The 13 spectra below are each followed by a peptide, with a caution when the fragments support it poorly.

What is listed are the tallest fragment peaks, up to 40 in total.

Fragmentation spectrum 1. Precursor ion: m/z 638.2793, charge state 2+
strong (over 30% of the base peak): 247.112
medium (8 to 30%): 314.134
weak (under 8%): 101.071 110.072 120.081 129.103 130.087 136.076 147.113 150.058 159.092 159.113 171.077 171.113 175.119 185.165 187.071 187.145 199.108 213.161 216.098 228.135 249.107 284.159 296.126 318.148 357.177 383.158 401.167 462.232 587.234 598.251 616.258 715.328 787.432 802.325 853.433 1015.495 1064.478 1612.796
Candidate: ADPTDSSQVGAPM
Est. probability: 99%
PTMs: none | Bonds covered: 6 of 12 | From protein: Pyruvate carboxylase (SMACR_05967, A0A8S8ZUM7) | Position in protein: 1074-1086 | Neutral mass: 1274.544 Da | Order not fixed by the main ion series: A1-D2, P3-S6, S7-Q8, V9-G10
Fragment annotation:
mz,ion
150.06,y1
247.11,y2
318.15,y3
187.07,b2
587.23,b6
802.33,b8
171.11,PT-CO internal
199.11,PT internal
216.10,SQ internal
228.14,QV internal
296.13,DPT-H2O internal
314.13,DPT internal
401.17,PTDS internal
616.26,PTDSSQ internal
101.07,Imm-Q

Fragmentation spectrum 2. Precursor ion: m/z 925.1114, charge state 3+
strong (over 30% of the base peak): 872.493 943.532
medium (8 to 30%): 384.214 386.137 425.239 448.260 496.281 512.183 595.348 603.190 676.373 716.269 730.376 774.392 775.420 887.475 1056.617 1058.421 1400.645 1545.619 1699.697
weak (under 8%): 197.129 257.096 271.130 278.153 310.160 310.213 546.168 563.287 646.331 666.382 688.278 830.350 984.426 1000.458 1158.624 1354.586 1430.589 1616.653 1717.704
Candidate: C(pyrocam)LEC(cam)GIDNLDKEDATIAPVIDAVMK
Est. probability: 75%
Neutral mass: 2772.312 Da
Fragment annotation:
mz,ion
278.15,y2
448.26,y4
563.29,y5
676.37,y6
872.49,y8
943.53,y9
1056.62,y10
257.10,b2
386.14,b3
546.17,b4
603.19,b5
716.27,b6
1058.42,b9
1430.59,b12
1545.62,b13
1616.65,b14
1717.70,b15
1699.70,b15-H2O
688.28,a6
197.13,PV internal
310.21,PVI internal
425.24,PVID internal
595.35,PVIDAV internal

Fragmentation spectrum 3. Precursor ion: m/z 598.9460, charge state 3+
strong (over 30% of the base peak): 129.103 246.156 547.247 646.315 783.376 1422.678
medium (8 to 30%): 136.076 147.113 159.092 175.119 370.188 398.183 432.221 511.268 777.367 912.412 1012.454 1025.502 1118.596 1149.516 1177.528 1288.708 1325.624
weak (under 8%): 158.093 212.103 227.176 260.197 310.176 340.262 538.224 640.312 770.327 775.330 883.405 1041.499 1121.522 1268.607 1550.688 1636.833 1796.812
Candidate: C(pyrocam)TKPGGWIEHVDADAR
Est. probability: 70%
Neutral mass: 1793.816 Da
Fragment annotation:
mz,ion
175.12,y1
246.16,y2
432.22,y4
547.25,y5
646.32,y6
783.38,y7
912.41,y8
1025.50,y9
1268.61,y11
1325.62,y12
1422.68,y13
770.33,b7
1012.45,b9
1149.52,b10
158.09,y1-NH3
1121.52,a10
212.10,PGG internal
398.18,PGGW internal
511.27,PGGWI internal
640.31,PGGWIE internal
159.09,Imm-W

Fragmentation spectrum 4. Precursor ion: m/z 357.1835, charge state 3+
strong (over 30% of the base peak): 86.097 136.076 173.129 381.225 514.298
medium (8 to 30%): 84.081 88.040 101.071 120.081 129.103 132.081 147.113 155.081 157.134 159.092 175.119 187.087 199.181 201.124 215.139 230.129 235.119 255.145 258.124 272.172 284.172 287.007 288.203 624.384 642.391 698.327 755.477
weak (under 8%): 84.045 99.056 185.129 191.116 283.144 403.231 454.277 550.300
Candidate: LAWAMDPHK via the M+1 peak
Est. probability: 70%
Neutral mass: 1068.529 Da (M+1 peak)
Fragment annotation:
mz,ion
147.11,y1
284.17,y2
381.23,y3
191.12,y3^2
698.33,y6
185.13,b2
129.10,y1-H2O
157.13,a2
84.08,Imm-K-NH3
86.10,Imm-L/I
88.04,Imm-D
159.09,Imm-W

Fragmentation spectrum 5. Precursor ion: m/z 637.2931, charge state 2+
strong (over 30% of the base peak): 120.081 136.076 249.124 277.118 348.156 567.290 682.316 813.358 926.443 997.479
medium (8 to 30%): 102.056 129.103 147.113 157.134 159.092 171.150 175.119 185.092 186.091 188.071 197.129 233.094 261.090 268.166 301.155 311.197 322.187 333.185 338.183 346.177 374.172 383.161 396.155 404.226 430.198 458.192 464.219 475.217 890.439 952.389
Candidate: FEALMDYAASR
Est. probability: 99%
PTMs: none | Bonds covered: 8 of 10 | From protein: Citrate synthase (SMACR_05990, A0A8S8ZT26) | Position in protein: 361-371 | Neutral mass: 1272.572 Da | Order not fixed by the main ion series: F1-E2, A9-S10
Fragment annotation:
mz,ion
175.12,y1
333.19,y3
404.23,y4
567.29,y5
682.32,y6
813.36,y7
926.44,y8
997.48,y9
277.12,b2
348.16,b3
249.12,a2
102.06,Imm-E
120.08,Imm-F
136.08,Imm-Y

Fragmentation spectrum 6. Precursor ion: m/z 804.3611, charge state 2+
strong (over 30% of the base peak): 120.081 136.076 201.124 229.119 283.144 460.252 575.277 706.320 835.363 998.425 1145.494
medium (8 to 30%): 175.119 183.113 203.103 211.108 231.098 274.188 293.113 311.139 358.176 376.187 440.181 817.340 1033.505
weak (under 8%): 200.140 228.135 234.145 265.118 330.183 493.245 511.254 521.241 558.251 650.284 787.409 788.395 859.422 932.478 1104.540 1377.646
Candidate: TETGDGDDEIIDLSK
Est. probability: 35%
Neutral mass: 1606.708 Da
Fragment annotation:
mz,ion
234.15,y2
1104.54,y10
1377.65,y13
231.10,b2
203.10,a2

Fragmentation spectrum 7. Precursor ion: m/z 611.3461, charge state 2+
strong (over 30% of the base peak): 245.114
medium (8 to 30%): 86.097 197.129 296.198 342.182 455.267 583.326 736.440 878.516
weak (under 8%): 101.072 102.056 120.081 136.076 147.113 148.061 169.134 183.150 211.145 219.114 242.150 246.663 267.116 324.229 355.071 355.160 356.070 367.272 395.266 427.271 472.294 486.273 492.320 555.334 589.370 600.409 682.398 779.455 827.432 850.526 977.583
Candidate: no confident match
Neutral mass: 1220.678 Da

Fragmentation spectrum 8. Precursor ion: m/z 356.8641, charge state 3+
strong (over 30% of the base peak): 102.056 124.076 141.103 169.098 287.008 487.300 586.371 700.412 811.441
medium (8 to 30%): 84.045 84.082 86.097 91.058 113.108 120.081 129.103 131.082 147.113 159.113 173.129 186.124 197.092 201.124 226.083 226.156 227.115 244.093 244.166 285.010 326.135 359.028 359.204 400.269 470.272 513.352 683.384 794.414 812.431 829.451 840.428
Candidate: ASVE(-h2o)NVSRPK
Est. probability: 50%
Alternative assignments: AS(-h2o)VENVSRPK [40%]
From protein: Pyruvate carboxylase (SMACR_05967, A0A8S8ZUM7) | Position in protein: 1064-1073 | Neutral mass: 1067.570 Da
Fragment annotation, assuming the first:
mz,ion
147.11,y1
244.17,y2
400.27,y3
487.30,y4
586.37,y5
700.41,y6
811.44,y7
129.10,y1-H2O
226.16,y2-H2O
470.27,y4-NH3
683.38,y6-NH3
794.41,y7-NH3
131.08,a2
84.08,Imm-K-NH3

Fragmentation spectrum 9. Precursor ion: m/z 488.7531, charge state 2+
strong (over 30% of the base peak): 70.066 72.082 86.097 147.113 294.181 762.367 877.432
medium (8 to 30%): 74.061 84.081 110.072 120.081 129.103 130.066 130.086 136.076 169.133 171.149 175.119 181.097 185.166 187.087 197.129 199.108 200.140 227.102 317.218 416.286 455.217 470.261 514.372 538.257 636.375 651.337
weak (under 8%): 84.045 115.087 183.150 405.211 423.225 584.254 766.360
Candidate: VPT(fo)LDEFK
Est. probability: 90%
PTMs: formylation on T3 | Bonds covered: 7 of 7 | From protein: 5-methyltetrahydropteroyltriglutamate--homocysteine S-methyltransferase (SMACR_05345, A0A8S8ZWH3) | Position in protein: 709-716 | Neutral mass: 975.492 Da | Order not fixed by the main ion series: none
Fragment annotation:
mz,ion
147.11,y1
294.18,y2
423.23,y3
538.26,y4
651.34,y5
877.43,y7
197.13,b2
129.10,y1-H2O
130.09,y1-NH3
405.21,y3-H2O
762.37,y6-H2O
169.13,a2
199.11,PT(fo)-CO internal
227.10,PT(fo) internal
455.22,PT(fo)LD internal
584.25,PT(fo)LDE internal
70.07,Imm-P
72.08,Imm-V
84.05,Imm-E-H2O
84.08,Imm-K-NH3
86.10,Imm-L/I
120.08,Imm-F

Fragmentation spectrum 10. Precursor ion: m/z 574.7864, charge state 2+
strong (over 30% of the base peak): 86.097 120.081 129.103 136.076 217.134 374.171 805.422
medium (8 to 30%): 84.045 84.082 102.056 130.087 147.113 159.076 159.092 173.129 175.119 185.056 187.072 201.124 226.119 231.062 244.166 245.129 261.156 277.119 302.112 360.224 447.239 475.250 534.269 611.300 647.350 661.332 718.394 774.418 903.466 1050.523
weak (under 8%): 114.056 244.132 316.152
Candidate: N(deam)DISALSGGWK
Est. probability: 95%
PTMs: deamidation on N1 | Bonds covered: 7 of 10 | From protein: Elongation factor 3 (SMACR_03040, A0A8S8ZNZ7) | Position in protein: 551-561 | Neutral mass: 1147.558 Da | Order not fixed by the main ion series: N1-D2, G8-W10
Fragment annotation:
mz,ion
147.11,y1
447.24,y4
534.27,y5
647.35,y6
718.39,y7
805.42,y8
231.06,b2
129.10,y1-H2O
130.09,y1-NH3
316.15,a3
84.08,Imm-K-NH3
86.10,Imm-L/I
159.09,Imm-W

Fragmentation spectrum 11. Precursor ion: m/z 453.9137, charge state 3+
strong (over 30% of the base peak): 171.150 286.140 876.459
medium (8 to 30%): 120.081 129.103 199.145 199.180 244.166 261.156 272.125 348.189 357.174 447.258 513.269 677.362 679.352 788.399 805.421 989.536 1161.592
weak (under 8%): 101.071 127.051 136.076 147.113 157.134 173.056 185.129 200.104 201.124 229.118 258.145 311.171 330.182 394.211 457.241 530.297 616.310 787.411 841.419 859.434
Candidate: VVGDLAQVMVSNK
Est. probability: 75%
Neutral mass: 1358.719 Da
Fragment annotation:
mz,ion
147.11,y1
261.16,y2
348.19,y3
447.26,y4
677.36,y6
805.42,y7
876.46,y8
989.54,y9
1161.59,y11
199.15,b2
129.10,y1-H2O
330.18,y3-H2O
787.41,y7-H2O
788.40,y7-NH3
394.21,y7-H2O^2
859.43,y8-NH3
171.15,a2
157.13,LA-CO internal
173.06,GD internal
185.13,LA internal
200.10,AQ internal
201.12,DL-CO internal
229.12,DL internal
272.13,VGD internal
286.14,GDL internal
357.17,GDLA internal
101.07,Imm-Q

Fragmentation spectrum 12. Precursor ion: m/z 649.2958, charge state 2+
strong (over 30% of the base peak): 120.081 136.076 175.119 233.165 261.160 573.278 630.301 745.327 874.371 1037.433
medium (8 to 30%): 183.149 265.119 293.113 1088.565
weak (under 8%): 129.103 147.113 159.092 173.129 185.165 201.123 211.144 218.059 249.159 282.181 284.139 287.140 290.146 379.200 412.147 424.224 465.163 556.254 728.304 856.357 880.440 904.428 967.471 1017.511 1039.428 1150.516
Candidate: FLYED(cam)PWDR
Est. probability: 75%
Neutral mass: 1296.577 Da
Fragment annotation:
mz,ion
175.12,y1
290.15,y2
573.28,y4
287.14,y4^2
745.33,y5
874.37,y6
1037.43,y7
1150.52,y8
261.16,b2
424.22,b3
556.25,y4-NH3
728.30,y5-NH3
856.36,y6-H2O
233.17,a2
265.12,YE-CO internal
284.14,PW internal
293.11,YE internal
465.16,YED(cam) internal
120.08,Imm-F
136.08,Imm-Y
159.09,Imm-W

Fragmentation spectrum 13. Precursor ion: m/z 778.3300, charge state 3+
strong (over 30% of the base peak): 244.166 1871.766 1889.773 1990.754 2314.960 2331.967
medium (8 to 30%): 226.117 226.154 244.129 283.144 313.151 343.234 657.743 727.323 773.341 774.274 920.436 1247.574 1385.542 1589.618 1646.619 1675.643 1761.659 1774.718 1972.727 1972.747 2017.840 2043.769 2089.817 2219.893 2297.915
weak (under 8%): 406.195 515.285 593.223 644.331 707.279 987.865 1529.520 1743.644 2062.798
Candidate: ASDKPADQY(ph)EEVFEEGDVPK
Est. probability: 40%
Alternative assignments: AS(ph)DKPADQYEEVFEEGDVPK [15%]
Neutral mass: 2331.968 Da
Fragment annotation, assuming the first:
mz,ion
244.17,y2
343.23,y3
515.29,y5
644.33,y6
920.44,y8
593.22,b10^2
657.74,b11^2
707.28,b12^2
1990.75,b17
2089.82,b18
226.15,y2-H2O
1972.75,b17-H2O

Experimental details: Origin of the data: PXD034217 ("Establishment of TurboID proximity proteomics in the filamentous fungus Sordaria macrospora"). The sample under study is from Sordaria macrospora. The study establishes TurboID-based proximity labeling (BioID) in the filamentous fungus Sordaria macrospora, using the STRIPAK complex interactor SCI1 as bait. Four biological replicates of a deletion strain complemented with SCI1-TurboID and four of a control strain expressing free TurboID were biotin-boosted, and biotinylated proteins were affinity-enriched and quantified label-free. Digestion enzyme: trypsin. Instrument = Q Exactive HF. Fragment peaks have been charge-reduced to 1+ wherever their charge could be determined.